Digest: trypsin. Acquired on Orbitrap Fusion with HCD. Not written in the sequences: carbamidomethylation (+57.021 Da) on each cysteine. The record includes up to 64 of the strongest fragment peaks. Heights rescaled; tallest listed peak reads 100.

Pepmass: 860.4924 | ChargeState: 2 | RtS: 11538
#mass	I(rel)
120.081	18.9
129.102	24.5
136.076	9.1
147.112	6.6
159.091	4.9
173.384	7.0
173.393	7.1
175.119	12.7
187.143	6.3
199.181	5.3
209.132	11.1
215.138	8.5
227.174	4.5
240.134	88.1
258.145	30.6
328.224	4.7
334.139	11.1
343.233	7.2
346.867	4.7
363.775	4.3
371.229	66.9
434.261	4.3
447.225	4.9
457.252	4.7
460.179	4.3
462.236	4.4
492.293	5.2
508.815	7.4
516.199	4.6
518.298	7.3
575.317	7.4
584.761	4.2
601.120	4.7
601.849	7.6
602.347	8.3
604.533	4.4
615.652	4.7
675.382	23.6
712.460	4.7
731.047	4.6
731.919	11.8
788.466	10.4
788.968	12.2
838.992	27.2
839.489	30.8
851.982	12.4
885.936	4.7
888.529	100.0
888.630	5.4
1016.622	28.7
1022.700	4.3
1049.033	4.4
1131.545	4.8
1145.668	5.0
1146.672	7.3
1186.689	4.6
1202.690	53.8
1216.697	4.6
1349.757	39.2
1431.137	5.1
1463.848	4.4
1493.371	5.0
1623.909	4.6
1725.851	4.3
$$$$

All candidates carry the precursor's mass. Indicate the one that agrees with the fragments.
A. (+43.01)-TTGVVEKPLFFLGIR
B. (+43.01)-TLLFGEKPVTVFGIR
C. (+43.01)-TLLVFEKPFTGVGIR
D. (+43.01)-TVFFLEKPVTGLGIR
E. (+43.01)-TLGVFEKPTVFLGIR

Selected: B, (+43.01)-TLLFGEKPVTVFGIR.

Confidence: very likely, 90%
Fragment matches:
120.081 Imm-F
175.119 y1
199.181 int LL-CO
227.174 int LL
240.134 b2-H2O
258.145 b2
334.139 int FGE
343.233 a3
371.229 b3
447.225 int LFGE
462.236 int FGEK
492.293 y4
508.815 y9 2+
518.298 b4
575.317 b5
601.849 y11 2+
602.347 y11 2+ M+1
675.382 y12 2+
731.919 y13 2+
788.466 y14 2+
788.968 y14 2+ M+1
851.982 precursor-NH3 2+
888.529 y8
1016.622 y9
1145.668 y10
1202.690 y11
1349.757 y12